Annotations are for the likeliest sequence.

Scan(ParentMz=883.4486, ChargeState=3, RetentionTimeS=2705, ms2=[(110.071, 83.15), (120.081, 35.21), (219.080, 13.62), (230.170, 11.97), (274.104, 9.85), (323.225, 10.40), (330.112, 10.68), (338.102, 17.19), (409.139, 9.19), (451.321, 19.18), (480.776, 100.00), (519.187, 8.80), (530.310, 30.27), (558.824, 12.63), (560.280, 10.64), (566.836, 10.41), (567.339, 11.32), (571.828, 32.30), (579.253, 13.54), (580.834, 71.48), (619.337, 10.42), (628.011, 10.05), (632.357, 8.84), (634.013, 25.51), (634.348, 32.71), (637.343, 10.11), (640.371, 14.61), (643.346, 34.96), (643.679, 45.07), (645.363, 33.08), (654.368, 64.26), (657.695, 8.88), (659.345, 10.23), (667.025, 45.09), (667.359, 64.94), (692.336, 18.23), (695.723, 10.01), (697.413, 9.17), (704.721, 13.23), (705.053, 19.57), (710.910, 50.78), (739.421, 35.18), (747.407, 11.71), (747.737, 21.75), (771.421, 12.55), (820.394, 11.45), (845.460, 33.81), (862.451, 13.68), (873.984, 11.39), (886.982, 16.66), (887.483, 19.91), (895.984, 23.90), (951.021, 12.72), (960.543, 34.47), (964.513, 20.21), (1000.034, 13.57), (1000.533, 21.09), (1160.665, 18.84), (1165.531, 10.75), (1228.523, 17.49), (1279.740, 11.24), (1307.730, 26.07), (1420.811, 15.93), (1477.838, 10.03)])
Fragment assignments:
immonium H 110.071
immonium F 120.081
internal AM(ox) 219.080
y3-64 274.104
b3^2+ 323.225
y3 338.102
y4 409.139
b6^2+ 480.776
y5-18 519.187
b7^2+ 530.310
b8-18^2+ 571.828
b8^2+ 580.834
b9-18^2+ 645.363
b9^2+ 654.368
b10^2+ 710.910
b11^2+ 739.421
b13^2+ 845.460
b14-18^2+ 886.982
b14-18^2+ isotope 887.483
b14^2+ 895.984
b6 960.543
b15^2+ 964.513
b16^2+ 1000.034
b16^2+ isotope 1000.533
b8 1160.665
y12 1228.523
a9 1279.740
b9 1307.730
b10 1420.811
b11 1477.838
Peptide call: (tmtpro)-RLAAEDVTFIGPDTHAIQAM(ox)GD
Probability correct: 99%
Formula: C108[13C]7H183N29[15N]2O38S | Calculated mass: 2647.3237 Da | Error: +0.1 ppm | Intensity explained: 60% | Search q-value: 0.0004 | Protein match: Propionyl-CoA carboxylase alpha chain, mitochondrial (Pcca, Q91ZA3) | Protein's organism: Mus musculus | Measured neutral mass: 2647.324 Da | Termini: one end was not made by the enzyme | Stretches of unproven order: R1-A3, A4-D6, P12-D13, I17-Q18, M20-D22

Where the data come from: Sampled organism(s): Mus musculus. Sample details: extract: streptavidin-enriched biotinylated proteins; fraction: fraction 5. Digestion enzyme: trypsin. These are HCD spectra.